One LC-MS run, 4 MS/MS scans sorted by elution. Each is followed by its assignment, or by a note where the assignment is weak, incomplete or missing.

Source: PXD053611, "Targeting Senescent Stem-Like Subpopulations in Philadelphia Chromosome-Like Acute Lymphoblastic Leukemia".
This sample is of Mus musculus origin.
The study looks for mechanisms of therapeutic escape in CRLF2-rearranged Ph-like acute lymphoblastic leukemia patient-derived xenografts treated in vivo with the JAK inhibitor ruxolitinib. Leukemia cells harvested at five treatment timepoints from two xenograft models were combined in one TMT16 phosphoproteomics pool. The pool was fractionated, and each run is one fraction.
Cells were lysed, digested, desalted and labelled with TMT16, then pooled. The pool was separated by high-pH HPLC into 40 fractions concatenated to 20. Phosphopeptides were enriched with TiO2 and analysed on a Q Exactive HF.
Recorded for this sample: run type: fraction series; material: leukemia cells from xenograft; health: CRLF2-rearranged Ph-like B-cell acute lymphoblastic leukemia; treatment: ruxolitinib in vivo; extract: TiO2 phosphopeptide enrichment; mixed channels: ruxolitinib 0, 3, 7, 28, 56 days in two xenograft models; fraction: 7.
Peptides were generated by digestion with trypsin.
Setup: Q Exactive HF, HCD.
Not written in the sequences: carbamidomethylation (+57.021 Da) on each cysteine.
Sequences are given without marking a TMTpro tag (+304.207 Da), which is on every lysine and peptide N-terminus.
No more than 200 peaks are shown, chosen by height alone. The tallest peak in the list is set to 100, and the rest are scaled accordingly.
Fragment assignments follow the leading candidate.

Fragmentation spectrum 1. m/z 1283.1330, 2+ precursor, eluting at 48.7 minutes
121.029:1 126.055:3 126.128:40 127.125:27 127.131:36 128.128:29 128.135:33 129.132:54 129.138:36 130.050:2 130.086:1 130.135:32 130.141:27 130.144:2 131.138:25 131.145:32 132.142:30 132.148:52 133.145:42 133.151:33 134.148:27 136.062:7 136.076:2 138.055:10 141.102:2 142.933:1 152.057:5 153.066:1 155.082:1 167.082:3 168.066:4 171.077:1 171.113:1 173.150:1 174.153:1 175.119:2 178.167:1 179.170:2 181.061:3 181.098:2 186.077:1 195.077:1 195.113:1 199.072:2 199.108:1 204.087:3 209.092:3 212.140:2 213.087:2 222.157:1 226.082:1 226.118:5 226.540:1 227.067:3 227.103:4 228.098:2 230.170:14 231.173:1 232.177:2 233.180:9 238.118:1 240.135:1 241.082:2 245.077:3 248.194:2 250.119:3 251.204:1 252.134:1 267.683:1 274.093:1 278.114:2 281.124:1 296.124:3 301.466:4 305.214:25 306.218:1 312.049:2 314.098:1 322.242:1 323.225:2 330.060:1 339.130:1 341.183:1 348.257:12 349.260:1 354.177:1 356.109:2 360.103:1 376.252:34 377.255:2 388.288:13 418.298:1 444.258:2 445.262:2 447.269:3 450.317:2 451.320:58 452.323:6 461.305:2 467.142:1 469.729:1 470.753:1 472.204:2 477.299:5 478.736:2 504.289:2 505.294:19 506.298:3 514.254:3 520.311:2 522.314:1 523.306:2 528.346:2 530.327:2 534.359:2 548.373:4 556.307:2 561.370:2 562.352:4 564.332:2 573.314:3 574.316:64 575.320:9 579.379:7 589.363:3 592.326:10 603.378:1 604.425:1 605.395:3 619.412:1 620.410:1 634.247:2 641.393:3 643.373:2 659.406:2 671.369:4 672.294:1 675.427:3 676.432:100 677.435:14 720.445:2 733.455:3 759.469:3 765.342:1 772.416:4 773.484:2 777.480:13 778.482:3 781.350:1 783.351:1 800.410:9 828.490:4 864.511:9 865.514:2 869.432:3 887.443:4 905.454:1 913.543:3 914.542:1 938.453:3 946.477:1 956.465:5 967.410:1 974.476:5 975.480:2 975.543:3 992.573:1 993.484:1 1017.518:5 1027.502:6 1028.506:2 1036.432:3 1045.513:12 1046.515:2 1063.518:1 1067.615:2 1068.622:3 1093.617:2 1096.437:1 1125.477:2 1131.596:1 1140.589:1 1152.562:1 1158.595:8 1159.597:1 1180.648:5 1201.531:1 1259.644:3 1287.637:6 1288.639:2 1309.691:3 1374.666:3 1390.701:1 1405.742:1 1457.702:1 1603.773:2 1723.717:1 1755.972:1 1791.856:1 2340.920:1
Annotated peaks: 451.320 [y1], 579.379 [y2], 676.432 [y3], 777.480 [y4], 864.511 [y5], 992.573 [y6], 1093.617 [y7], 1180.648 [y8], 1309.691 [y9], 376.252 [b1], 505.294 [b2], 672.294 [b3], 561.370 [y2-H2O], 562.352 [y2-NH3], 659.406 [y3-NH3], 759.469 [y4-H2O], 975.543 [y6-NH3], 574.316 [b3-H3PO4], 671.369 [b4-H3PO4], 800.410 [b5-H3PO4], 1158.595 [b9-H3PO4], 1287.637 [b10-H3PO4], 1374.666 [b11-H3PO4], 1603.773 [b13-H3PO4], 1791.856 [b15-H3PO4], 348.257 [a1], 477.299 [a2], 171.113 [int. AV], 181.098 [int. TP-H2O], 199.108 [int. TP], 209.092 [int. PE-H2O], 226.118 [int. PQ], 227.103 [int. PE], 305.214 [intact tag], 126.128 [tag reporter], 127.125 [tag reporter], 127.131 [tag reporter], 128.128 [tag reporter], 128.135 [tag reporter], 129.132 [tag reporter], 129.138 [tag reporter], 130.135 [tag reporter], 130.141 [tag reporter], 130.144 [tag reporter], 131.138 [tag reporter], 131.145 [tag reporter], 132.142 [tag reporter], 132.148 [tag reporter], 133.145 [tag reporter], 133.151 [tag reporter], 134.148 [tag reporter], 306.218 [intact tag 13C], 349.260 [a1 13C], 377.255 [b1 13C], 452.323 [y1 13C], 506.298 [b2 13C], 575.320 [b3-H3PO4 13C], 677.435 [y3 13C], 778.482 [y4 13C], 865.514 [y5 13C], 1159.597 [b9-H3PO4 13C], 1288.639 [b10-H3PO4 13C]
Top hit: AES[Phospho]PETSAVESTQSTPQK - high, 85%; alternatively AESPETS[Phospho]AVESTQSTPQK - very low, 10%; alternatively AESPET[Phospho]SAVESTQSTPQK - very low, 5%
The fragments leave the site open.
Mods: phosphorylation on S3
Chemical formula: C92[13C]14H176N23[15N]4O43P
Calculated monoisotopic mass: 2564.2504 Da
Matched intensity: 75%

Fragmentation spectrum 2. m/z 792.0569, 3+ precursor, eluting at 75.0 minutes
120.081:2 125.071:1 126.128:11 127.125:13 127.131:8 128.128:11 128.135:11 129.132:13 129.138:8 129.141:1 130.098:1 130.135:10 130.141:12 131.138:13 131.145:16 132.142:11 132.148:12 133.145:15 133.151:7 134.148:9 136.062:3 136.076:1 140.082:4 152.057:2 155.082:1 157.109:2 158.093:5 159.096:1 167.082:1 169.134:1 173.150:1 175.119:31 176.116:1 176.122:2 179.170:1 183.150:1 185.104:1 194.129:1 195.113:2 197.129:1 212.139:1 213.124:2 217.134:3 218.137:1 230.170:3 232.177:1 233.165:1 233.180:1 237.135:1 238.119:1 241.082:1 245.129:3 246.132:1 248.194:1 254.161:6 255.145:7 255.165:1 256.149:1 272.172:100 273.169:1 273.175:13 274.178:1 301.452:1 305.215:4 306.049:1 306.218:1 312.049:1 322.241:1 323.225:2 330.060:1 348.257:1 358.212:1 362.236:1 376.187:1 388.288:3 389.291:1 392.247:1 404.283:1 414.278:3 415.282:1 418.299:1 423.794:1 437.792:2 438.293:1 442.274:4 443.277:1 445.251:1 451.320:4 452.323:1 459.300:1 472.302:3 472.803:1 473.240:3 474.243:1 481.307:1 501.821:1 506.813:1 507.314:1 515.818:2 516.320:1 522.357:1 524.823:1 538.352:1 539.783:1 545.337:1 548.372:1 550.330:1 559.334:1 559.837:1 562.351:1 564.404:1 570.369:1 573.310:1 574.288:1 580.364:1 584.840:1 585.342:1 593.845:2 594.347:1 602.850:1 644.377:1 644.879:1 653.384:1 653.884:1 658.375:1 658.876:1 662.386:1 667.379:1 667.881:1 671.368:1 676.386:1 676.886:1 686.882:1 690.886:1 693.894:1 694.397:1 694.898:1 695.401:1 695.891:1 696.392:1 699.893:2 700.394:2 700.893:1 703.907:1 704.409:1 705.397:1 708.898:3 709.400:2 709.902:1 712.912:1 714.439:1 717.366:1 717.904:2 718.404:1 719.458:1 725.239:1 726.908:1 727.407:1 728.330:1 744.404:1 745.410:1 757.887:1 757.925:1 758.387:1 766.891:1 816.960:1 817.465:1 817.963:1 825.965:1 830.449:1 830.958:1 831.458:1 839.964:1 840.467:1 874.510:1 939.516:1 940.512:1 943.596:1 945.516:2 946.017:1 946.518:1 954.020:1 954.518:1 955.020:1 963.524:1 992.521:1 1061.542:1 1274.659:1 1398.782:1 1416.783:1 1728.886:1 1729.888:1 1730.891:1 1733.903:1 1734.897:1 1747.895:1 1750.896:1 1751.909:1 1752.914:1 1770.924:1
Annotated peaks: 175.119 [y1], 272.172 [y2], 744.404 [y6], 442.274 [b1], 437.792 [b2^2+], 157.109 [y1-H2O], 158.093 [y1-NH3], 254.161 [y2-H2O], 255.145 [y2-NH3], 1061.542 [y9-H3PO4], 943.596 [b3-H3PO4], 472.302 [b3-H3PO4^2+], 515.818 [b4-H3PO4^2+], 559.334 [b5-H3PO4^2+], 602.850 [b6-H3PO4^2+], 676.386 [b7-H3PO4^2+], 766.891 [b8-H3PO4^2+], 414.278 [a1], 217.134 [int. PF-CO], 245.129 [int. PF], 358.212 [int. PFI], 376.187 [int. FID], 473.240 [int. PFID], 120.081 [immonium F], 305.215 [intact tag], 126.128 [tag reporter], 127.125 [tag reporter], 127.131 [tag reporter], 128.128 [tag reporter], 128.135 [tag reporter], 129.132 [tag reporter], 129.138 [tag reporter], 129.141 [tag reporter], 130.135 [tag reporter], 130.141 [tag reporter], 131.138 [tag reporter], 131.145 [tag reporter], 132.142 [tag reporter], 132.148 [tag reporter], 133.145 [tag reporter], 133.151 [tag reporter], 134.148 [tag reporter], 159.096 [y1-NH3 13C], 176.122 [y1 13C], 218.137 [int. PF-CO 13C], 246.132 [int. PF 13C], 255.165 [y2-H2O 13C], 256.149 [y2-NH3 13C], 273.175 [y2 13C], 274.178 [y2 13C2], 306.218 [intact tag 13C], 415.282 [a1 13C], 438.293 [b2^2+ 13C], 443.277 [b1 13C], 472.803 [b3-H3PO4^2+ 13C], 474.243 [int. PFID 13C], 516.320 [b4-H3PO4^2+ 13C], 559.837 [b5-H3PO4^2+ 13C], 676.886 [b7-H3PO4^2+ 13C], 745.410 [y6 13C]
Top hit: HKS[Phospho]SSSFT[Phospho]PFIDPR - low, 50%; alternatively HKS[Phospho]SSS[Phospho]FTPFIDPR - very low, 15%; alternatively HKS[Phospho]SS[Phospho]SFTPFIDPR - very low, 10%; alternatively HKSS[Phospho]SSFT[Phospho]PFIDPR - very low, 5%; alternatively something unlisted - very low, 20%
The fragments leave the site open.

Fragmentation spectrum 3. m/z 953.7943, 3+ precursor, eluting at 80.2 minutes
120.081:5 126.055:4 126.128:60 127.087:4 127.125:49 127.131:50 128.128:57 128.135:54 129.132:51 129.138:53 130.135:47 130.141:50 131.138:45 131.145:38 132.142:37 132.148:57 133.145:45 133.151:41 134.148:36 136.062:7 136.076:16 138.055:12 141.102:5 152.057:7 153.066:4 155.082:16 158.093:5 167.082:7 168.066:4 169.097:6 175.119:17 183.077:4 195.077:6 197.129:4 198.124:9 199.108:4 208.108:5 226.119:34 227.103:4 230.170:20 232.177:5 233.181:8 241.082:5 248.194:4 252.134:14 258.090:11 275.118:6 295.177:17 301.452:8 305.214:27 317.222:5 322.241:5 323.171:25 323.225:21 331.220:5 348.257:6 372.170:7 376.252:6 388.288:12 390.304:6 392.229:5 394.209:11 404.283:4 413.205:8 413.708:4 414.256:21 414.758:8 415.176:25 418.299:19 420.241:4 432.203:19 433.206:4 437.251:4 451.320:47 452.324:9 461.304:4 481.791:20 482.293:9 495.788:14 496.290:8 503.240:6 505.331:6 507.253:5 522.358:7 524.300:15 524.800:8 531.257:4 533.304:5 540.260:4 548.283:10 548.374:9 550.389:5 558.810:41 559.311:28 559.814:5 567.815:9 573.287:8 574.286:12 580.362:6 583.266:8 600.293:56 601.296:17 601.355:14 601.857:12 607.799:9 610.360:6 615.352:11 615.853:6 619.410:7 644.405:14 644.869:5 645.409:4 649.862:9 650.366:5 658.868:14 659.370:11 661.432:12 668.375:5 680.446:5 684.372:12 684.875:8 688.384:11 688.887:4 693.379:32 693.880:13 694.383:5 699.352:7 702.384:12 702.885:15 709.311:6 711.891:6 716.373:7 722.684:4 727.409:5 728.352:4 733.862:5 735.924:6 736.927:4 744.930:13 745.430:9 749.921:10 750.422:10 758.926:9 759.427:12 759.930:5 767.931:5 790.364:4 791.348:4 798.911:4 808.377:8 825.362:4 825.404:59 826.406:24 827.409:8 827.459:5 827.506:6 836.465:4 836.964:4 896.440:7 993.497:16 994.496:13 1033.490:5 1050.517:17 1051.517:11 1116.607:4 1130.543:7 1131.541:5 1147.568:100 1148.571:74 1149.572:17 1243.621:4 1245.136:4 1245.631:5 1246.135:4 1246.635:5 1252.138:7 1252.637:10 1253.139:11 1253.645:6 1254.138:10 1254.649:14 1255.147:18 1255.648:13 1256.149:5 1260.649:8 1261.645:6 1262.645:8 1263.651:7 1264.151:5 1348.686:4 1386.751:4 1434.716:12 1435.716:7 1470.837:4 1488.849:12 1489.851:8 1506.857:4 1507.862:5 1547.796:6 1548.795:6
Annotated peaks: 175.119 [y1], 432.203 [y3], 503.240 [y4], 600.293 [y5], 728.352 [y6], 825.404 [y7], 413.205 [y7^2+], 896.440 [y8], 993.497 [y9], 1050.517 [y10], 1147.568 [y11], 574.286 [y11^2+], 1260.649 [y12], 1434.716 [y14], 1547.796 [y15], 418.299 [b1], 505.331 [b2], 661.432 [b3], 331.220 [b3^2+], 573.287 [b7^2+], 1130.543 [b18^2+], 158.093 [y1-NH3], 415.176 [y3-NH3], 583.266 [y5-NH3], 808.377 [y7-NH3], 1033.490 [y10-NH3], 1243.621 [y12-NH3], 644.405 [b3-NH3], 827.506 [b5-H3PO4], 414.256 [b5-H3PO4^2+], 495.788 [b6-H3PO4^2+], 524.300 [b7-H3PO4^2+], 607.799 [b8-H3PO4^2+], 390.304 [a1], 127.087 [int. PG-CO], 141.102 [int. PA-CO], 155.082 [int. PG], 169.097 [int. PA], 198.124 [int. PQ-CO], 226.119 [int. PQ], 252.134 [int. PGP], 258.090 [int. PC], 323.171 [int. PQP], 394.209 [int. PAPQ], 548.283 [int. PGPAPQ], 136.076 [immonium Y], 305.214 [intact tag], 126.128 [tag reporter], 127.125 [tag reporter], 127.131 [tag reporter], 128.128 [tag reporter], 128.135 [tag reporter], 129.132 [tag reporter], 129.138 [tag reporter], 130.135 [tag reporter], 130.141 [tag reporter], 131.138 [tag reporter], 131.145 [tag reporter], 132.142 [tag reporter], 132.148 [tag reporter], 133.145 [tag reporter], 133.151 [tag reporter], 134.148 [tag reporter], 413.708 [y7^2+ 13C], 414.758 [b5-H3PO4^2+ 13C], 433.206 [y3 13C], 496.290 [b6-H3PO4^2+ 13C], 524.800 [b7-H3PO4^2+ 13C], 601.296 [y5 13C], 645.409 [b3-NH3 13C], 826.406 [y7 13C], 827.409 [y7 13C2], 994.496 [y9 13C], 1051.517 [y10 13C], 1148.571 [y11 13C], 1149.572 [y11 13C2], 1261.645 [y12 13C], 1262.645 [y12 13C2], 1263.651 [y12 13C3], 1435.716 [y14 13C], 1548.795 [y15 13C]
Top hit: LSRPS[Phospho]YGS[Phospho]ISSLPGPAPQPAPCR - high, 95%
Mods: phosphorylation on S5 and phosphorylation on S8
Chemical formula: C112[13C]7H194N32[15N]2O41P2S
Calculated monoisotopic mass: 2858.3512 Da
Matched intensity: 64%

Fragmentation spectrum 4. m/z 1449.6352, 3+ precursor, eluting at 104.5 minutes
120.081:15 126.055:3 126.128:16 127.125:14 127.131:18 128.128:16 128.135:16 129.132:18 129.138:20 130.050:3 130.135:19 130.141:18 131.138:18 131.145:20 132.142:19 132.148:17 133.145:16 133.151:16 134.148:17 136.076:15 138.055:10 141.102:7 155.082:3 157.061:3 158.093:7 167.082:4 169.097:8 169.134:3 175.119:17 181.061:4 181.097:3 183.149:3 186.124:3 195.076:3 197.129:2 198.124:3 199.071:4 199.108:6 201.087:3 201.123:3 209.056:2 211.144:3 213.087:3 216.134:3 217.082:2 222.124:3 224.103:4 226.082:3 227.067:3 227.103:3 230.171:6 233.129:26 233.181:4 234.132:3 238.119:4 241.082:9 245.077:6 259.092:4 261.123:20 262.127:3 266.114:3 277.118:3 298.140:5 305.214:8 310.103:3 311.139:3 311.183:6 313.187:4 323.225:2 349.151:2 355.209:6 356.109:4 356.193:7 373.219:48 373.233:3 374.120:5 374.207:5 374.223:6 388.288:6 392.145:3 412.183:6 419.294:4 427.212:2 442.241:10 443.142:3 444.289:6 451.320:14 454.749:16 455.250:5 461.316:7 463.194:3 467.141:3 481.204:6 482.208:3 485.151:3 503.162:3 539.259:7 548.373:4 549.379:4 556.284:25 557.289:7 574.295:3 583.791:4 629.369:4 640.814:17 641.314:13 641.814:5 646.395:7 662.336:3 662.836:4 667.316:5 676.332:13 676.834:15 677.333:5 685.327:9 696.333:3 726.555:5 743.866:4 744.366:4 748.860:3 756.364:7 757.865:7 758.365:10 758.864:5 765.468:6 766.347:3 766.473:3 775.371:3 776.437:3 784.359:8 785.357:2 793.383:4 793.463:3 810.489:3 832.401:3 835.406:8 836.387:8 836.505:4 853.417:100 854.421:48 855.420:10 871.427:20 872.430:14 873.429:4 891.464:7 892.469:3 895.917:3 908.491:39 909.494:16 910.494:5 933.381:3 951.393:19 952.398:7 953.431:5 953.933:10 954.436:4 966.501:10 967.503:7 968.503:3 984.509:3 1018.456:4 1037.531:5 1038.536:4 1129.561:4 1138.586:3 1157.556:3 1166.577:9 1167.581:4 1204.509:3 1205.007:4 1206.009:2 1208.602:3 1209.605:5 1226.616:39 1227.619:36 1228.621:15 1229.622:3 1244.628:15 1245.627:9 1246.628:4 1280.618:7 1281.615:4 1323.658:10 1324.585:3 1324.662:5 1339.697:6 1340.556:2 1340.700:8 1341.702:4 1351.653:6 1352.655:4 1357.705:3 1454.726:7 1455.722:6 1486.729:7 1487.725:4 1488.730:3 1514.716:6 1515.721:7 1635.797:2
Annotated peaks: 175.119 [y1], 373.219 [y3], 951.393 [y8], 1324.585 [y11], 461.316 [b1], 646.395 [b3], 793.463 [b4], 908.491 [b5], 454.749 [b5^2+], 1037.531 [b6], 1166.577 [b7], 583.791 [b7^2+], 1280.618 [b8], 640.814 [b8^2+], 1351.653 [b9], 676.332 [b9^2+], 1514.716 [b10], 757.865 [b10^2+], 895.917 [b12^2+], 953.431 [b13^2+], 1204.509 [b17^2+], 158.093 [y1-NH3], 355.209 [y3-H2O], 356.193 [y3-NH3], 442.241 [y4-H3PO4], 556.284 [y5-H3PO4], 685.327 [y6-H3PO4], 756.364 [y7-H3PO4], 853.417 [y8-H3PO4], 933.381 [y8-H2O], 427.212 [y8-H3PO4^2+], 966.501 [y9-H3PO4], 1129.561 [y10-H3PO4], 1226.616 [y11-H3PO4], 1339.697 [y12-H3PO4], 1454.726 [y13-H3PO4], 629.369 [b3-NH3], 776.437 [b4-NH3], 891.464 [b5-NH3], 748.860 [b10-H2O^2+], 765.468 [a4], 1138.586 [a7], 1323.658 [a9], 1486.729 [a10], 141.102 [int. PA-CO], 169.097 [int. PA], 181.097 [int. PT-H2O], 183.149 [int. LP-CO], 199.108 [int. PT], 201.087 [int. AE], 211.144 [int. LP], 217.082 [int. DE-CO], 227.067 [int. DE-H2O], 233.129 [int. PY-CO], 241.082 [int. EE-H2O], 245.077 [int. DE], 259.092 [int. EE], 261.123 [int. PY], 277.118 [int. FE], 298.140 [int. PAE], 311.139 [int. YF], 349.151 [int. NAY], 356.109 [int. DEE-H2O], 374.120 [int. DEE], 374.207 [int. LPY], 392.145 [int. FDE], 412.183 [int. PAEN], 503.162 [int. EDEE], 120.081 [immonium F], 136.076 [immonium Y], 305.214 [intact tag], 126.128 [tag reporter], 127.125 [tag reporter], 127.131 [tag reporter], 128.128 [tag reporter], 128.135 [tag reporter], 129.132 [tag reporter], 129.138 [tag reporter], 130.135 [tag reporter], 130.141 [tag reporter], 131.138 [tag reporter], 131.145 [tag reporter], 132.142 [tag reporter], 132.148 [tag reporter], 133.145 [tag reporter], 133.151 [tag reporter], 134.148 [tag reporter], 234.132 [int. PY-CO 13C], 262.127 [int. PY 13C], 455.250 [b5^2+ 13C], 557.289 [y5-H3PO4 13C], 641.314 [b8^2+ 13C], 641.814 [b8^2+ 13C2], 676.834 [b9^2+ 13C], 677.333 [b9^2+ 13C2], 758.365 [b10^2+ 13C], 758.864 [b10^2+ 13C2], 766.473 [a4 13C], 854.421 [y8-H3PO4 13C], 855.420 [y8-H3PO4 13C2], 892.469 [b5-NH3 13C], 909.494 [b5 13C], 910.494 [b5 13C2], 952.398 [y8 13C], 953.933 [b13^2+ 13C], 954.436 [b13^2+ 13C2], 967.503 [y9-H3PO4 13C], 968.503 [y9-H3PO4 13C2], 1038.536 [b6 13C], 1167.581 [b7 13C], 1205.007 [b17^2+ 13C], 1227.619 [y11-H3PO4 13C], 1228.621 [y11-H3PO4 13C2], 1229.622 [y11-H3PO4 13C3], 1281.615 [b8 13C], 1324.662 [a9 13C], 1340.700 [y12-H3PO4 13C], 1341.702 [y12-H3PO4 13C2], 1352.655 [b9 13C], 1455.722 [y13-H3PO4 13C], 1487.725 [a10 13C], 1488.730 [a10 13C2], 1515.721 [b10 13C]
Top hit: RANFDEENAYFEDEEEDSSNVDLPYIPAENS[Phospho]PTR - very high, 99%
Mods: phosphorylation on S31
Chemical formula: C177[13C]7H270N45[15N]2O73P
Calculated monoisotopic mass: 4345.8773 Da
Matched intensity: 79%